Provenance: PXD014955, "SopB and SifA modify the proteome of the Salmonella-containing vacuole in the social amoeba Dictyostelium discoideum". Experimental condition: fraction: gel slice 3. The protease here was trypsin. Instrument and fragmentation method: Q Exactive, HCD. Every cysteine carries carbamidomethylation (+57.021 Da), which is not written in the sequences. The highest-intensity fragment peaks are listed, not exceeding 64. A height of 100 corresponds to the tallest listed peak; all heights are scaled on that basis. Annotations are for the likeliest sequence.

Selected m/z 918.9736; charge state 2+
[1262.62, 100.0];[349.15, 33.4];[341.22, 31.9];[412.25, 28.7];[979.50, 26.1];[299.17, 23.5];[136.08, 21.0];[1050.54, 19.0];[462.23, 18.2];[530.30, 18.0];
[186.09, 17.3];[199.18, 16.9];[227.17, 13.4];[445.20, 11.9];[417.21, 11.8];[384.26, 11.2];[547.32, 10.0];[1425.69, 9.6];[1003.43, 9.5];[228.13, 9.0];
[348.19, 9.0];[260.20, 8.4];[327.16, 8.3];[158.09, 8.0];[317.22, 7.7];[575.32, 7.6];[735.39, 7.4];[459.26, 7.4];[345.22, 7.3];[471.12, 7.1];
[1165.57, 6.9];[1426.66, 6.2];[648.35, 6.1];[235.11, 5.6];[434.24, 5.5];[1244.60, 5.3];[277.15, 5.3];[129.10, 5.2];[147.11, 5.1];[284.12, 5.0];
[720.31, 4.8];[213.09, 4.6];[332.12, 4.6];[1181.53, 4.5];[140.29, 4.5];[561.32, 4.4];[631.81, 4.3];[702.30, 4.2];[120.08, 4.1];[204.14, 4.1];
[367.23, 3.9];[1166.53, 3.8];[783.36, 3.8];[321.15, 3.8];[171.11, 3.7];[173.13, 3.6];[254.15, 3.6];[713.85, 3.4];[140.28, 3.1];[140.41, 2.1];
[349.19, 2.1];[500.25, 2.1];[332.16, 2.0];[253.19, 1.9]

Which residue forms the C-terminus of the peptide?
K, lysine.

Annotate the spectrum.
147.11 (y1 +K); 260.20 (y2 +L); 561.32 (y5 +VSD); 648.35 (y6 +S); 735.39 (y7 +S); 979.50 (y9 +PF); 1050.54 (y10 +A); 1165.57 (y11 +D); 1262.62 (y12 +P); 631.81 (y12²⁺); 1425.69 (y13 +Y); 227.17 (b2 +LL); 341.22 (b3 +N); 412.25 (b4 +A); 575.32 (b5 +Y); 129.10 (y1-H2O); 1244.60 (y12-H2O); 199.18 (a2); 384.26 (a4); 547.32 (a5); 158.09 (int NA-CO); 186.09 (int NA); 213.09 (int PD); 228.13 (int LN); 235.11 (int AY); 284.12 (int PDA); 299.17 (int LNA); 332.16 (int AYP); 349.15 (int NAY); 462.23 (int LNAY); 120.08 (immonium F); 136.08 (immonium Y)

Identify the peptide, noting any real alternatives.
LLNAYPDAPFSSVSDLK
ID confidence: 0.99
Competing matches: n/a

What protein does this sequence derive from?
GYF domain-containing protein (DDB_G0279309, Q54WZ1, Dictyostelium discoideum), residues 326 to 342.

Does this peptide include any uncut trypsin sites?
No missed sites.